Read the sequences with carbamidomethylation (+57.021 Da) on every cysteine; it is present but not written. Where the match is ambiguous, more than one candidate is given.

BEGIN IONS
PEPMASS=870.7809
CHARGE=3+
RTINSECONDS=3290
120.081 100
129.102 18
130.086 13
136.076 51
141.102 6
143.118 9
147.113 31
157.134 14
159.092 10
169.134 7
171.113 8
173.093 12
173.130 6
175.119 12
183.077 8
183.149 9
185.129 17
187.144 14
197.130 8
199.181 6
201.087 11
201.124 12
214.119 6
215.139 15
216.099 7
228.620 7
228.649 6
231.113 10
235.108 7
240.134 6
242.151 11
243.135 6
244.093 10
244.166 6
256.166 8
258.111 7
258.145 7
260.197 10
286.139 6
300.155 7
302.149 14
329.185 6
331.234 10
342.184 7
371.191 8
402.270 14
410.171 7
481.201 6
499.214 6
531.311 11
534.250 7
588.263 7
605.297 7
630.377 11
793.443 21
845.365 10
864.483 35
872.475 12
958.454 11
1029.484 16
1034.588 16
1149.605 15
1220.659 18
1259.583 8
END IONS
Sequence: EAGSTAAQEIAFTIADGIAYVEAAIK
ID confidence: confident
PTMs: none
Molecular formula: C116H184N28O40
Mass error: -0.6 ppm
Explained intensity: 77%
Backbone bonds with an ion: 17 of 25
Neutral mass: 2609.321 Da
Order taken from the database: E1-A2, S4-A7, Q8-E9, F12-I14, G17-I18
Fragment annotation: imm(F) at 120.081 | y1-H2O at 129.102 | y1-NH3 at 130.086 | imm(Y) at 136.076 | int GI-CO at 143.118 | y1 at 147.113 | int IA-CO at 157.134 | int GI at 171.113 | a2 at 173.093 | b2-H2O at 183.077 | int IA at 185.129 | int TI-CO at 187.144 | int TI-H2O at 197.130 | b2 at 201.087 | int TI at 215.139 | int AGS at 216.099 | int AY at 235.108 | int GIA at 242.151 | int EI at 243.135 | int ADG at 244.093 | int AAI at 256.166 | b3 at 258.111 | y2 at 260.197 | int DGI at 286.139 | int IAD at 300.155 | y3 at 331.234 | int QEI at 371.191 | y4 at 402.270 | b6-H2O at 499.214 | y5 at 531.311 | b7 at 588.263 | y6 at 630.377 | y7 at 793.443 | b9 at 845.365 | y8 at 864.483 | b10 at 958.454 | b11 at 1029.484 | y10 at 1034.588 | y11 at 1149.605 | y12 at 1220.659 | b13-H2O at 1259.583

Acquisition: Protein cleavage by trypsin. For these measurements the instrument was Q Exactive HF and fragmentation was done by HCD.